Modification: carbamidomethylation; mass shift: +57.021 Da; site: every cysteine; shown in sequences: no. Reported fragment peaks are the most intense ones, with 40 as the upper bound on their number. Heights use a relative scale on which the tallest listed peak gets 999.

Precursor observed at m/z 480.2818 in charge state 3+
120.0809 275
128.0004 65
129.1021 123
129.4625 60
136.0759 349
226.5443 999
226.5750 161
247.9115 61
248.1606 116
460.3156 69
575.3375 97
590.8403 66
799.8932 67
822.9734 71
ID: KAIQFYIDLVTK (weak); else KALQFYIDLVTK (weak)
I/L variants: identical fragment masses.
Precursor neutral mass: 1437.824 Da
What each peak is for the first candidate: {"immonium F": 120.0809, "y1-H2O": 129.1021, "immonium Y": 136.0759, "y2": 248.1606, "y4": 460.3156, "y5": 575.3375}

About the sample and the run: Species of origin: Fervidobacterium changbaicum. Experimental condition: strain: CBS-1; genome: CP026721. Protein cleavage by trypsin. MS instrument: Orbitrap Exploris 480.